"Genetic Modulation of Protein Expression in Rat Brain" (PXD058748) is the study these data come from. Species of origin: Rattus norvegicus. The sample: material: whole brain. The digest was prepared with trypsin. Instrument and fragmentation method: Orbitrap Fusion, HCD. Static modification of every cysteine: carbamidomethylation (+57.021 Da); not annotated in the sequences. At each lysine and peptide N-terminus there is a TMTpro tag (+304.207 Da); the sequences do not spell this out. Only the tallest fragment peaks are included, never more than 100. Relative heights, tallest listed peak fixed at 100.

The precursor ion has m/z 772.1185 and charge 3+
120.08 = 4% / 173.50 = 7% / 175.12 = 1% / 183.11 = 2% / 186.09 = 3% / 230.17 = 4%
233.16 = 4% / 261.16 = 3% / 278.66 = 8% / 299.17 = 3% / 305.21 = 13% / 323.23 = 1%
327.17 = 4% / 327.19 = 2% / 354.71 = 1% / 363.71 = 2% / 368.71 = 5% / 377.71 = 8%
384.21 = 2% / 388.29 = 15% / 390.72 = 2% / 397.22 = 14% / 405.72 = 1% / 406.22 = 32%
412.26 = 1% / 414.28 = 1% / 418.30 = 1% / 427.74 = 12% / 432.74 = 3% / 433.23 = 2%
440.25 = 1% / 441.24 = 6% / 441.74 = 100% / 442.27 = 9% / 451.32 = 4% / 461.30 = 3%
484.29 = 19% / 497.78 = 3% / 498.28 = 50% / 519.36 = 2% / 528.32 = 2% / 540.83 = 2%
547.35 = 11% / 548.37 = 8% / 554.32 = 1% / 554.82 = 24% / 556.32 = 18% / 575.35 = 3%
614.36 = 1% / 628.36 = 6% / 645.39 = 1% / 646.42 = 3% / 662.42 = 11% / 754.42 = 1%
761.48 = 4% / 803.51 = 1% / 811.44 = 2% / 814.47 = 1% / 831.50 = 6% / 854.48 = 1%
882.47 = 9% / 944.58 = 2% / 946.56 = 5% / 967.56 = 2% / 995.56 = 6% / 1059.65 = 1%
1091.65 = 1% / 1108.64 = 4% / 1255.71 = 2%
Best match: HNPTGAILFLGQVNKP, 99%
PTMs: only the fixed ones; Chemical formula: C94[13C]14H174N24[15N]4O27; Mass error: -5.1 ppm; Intensity explained: 80%; Backbone bonds with an ion: 13 of 15; From protein: Glia-derived nexin (Serpine2, P07092); Location: 382-397; Protein's organism: Rattus norvegicus
Fragment annotation:
- F immonium, 120.08
- internal-GQ, 186.09
- internal-LF-CO, 233.16
- internal-LF, 261.16
- b2 2+, 278.66
- internal-LGQ, 299.17
- cleaved tag, 305.21
- internal-PTGA, 327.17
- b3 2+, 327.19
- b4-H2O 2+, 368.71
- b4 2+, 377.71
- b5-H2O 2+, 397.22
- b5 2+, 406.22
- a1, 414.28
- b6-H2O 2+, 432.74
- b6-NH3 2+, 433.23
- internal-PTGAI, 440.25
- b6 2+, 441.74
- b1, 442.27
- b7 2+, 498.28
- internal-NK-CO, 519.36
- a2, 528.32
- internal-NK, 547.35
- y2, 548.37
- b8 2+, 554.82
- b2, 556.32
- b9 2+, 628.36
- y3-NH3, 645.39
- internal-VNK, 646.42
- y3, 662.42
- b4, 754.42
- y4, 761.48
- b5, 811.44
- y13 2+, 831.50
- a6, 854.48
- b6, 882.47
- y6, 946.56
- a7, 967.56
- b7, 995.56
- y7, 1059.65
- b8, 1108.64
- b9, 1255.71